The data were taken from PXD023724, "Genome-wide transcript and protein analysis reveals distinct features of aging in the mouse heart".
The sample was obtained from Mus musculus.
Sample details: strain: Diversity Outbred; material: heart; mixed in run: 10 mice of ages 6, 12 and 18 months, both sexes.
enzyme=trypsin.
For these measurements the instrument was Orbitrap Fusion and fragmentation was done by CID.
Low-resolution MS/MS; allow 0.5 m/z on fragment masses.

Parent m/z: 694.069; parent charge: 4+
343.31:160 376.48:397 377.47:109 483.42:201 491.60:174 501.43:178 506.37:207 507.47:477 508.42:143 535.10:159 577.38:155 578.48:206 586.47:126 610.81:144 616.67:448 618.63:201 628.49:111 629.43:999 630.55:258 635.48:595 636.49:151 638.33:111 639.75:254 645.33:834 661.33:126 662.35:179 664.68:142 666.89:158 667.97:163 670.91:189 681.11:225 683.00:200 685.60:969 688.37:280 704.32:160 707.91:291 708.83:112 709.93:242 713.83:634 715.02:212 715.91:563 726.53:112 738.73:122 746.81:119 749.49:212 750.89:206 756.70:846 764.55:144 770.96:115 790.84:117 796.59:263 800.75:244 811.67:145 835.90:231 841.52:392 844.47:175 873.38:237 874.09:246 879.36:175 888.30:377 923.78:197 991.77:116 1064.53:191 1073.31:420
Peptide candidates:
  (+229.16)-LGTQPDSASSTYQENYEQMK(+229.16) with a calcium ion in place of two protons (+37.947 Da); the site is not settled | 0.90
From protein: Methylcrotonoyl-CoA carboxylase beta chain, mitochondrial (Mccc2, Q3ULD5) | Protein's organism: Mus musculus | Observed mass: 2772.247 Da
Identified fragments: b(1)+ = 343.31; y(1)+ = 376.48; y(1)+ isotope = 377.47; b(3)-H2O+ = 483.42; b(3)+ = 501.43; y(2)+ = 507.47; y(2)+ isotope = 508.42; b(4)+ = 629.43; b(4)+ isotope = 630.55; y(3)+ = 635.48; y(3)+ isotope = 636.49; b(5)+ = 726.53; y(4)+ = 764.55; b(6)+ = 841.52; y(11)++ = 844.47; y(12)++ = 888.30; y(16)++ = 1073.31